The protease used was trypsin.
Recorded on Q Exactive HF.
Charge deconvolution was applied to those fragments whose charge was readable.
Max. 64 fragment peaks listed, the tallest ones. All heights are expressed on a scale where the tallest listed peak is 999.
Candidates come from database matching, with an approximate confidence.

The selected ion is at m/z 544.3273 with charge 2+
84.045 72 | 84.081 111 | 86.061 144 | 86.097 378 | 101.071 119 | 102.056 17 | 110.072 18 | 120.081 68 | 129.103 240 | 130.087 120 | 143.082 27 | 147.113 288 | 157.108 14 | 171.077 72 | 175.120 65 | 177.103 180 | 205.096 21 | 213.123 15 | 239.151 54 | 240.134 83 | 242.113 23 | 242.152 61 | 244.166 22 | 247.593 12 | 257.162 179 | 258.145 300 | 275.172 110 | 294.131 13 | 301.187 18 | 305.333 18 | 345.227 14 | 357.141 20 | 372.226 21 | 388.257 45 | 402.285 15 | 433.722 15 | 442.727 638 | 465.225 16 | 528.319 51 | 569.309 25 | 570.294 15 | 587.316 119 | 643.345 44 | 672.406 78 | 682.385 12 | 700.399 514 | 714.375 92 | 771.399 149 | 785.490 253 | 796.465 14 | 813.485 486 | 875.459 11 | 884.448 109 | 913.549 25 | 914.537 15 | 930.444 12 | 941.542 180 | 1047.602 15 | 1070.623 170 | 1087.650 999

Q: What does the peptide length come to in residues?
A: The peptide is 9 residues long.

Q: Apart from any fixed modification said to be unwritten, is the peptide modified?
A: None to report.

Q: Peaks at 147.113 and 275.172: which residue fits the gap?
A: For a gap of 128.059, the match is glutamine (Q), with residue mass 128.059.

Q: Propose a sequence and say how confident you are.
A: RELTSLIQK
How sure: 0.99

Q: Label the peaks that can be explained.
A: 84.045 is immonium E-H2O; 84.081 is immonium K-NH3; 86.097 is immonium L/I; 101.071 is immonium Q; 102.056 is immonium E; 129.103 is y1-H2O; 130.087 is y1-NH3; 147.113 is y1; 242.152 is int IQ; 257.162 is y2-H2O; 258.145 is y2-NH3; 275.172 is y2; 388.257 is y3; 569.309 is b5-H2O; 570.294 is b5-NH3; 587.316 is b5; 672.406 is a6; 682.385 is b6-H2O; 700.399 is b6; 785.490 is a7; 796.465 is b7-NH3; 813.485 is b7; 913.549 is a8; 941.542 is b8; 1087.650 is prec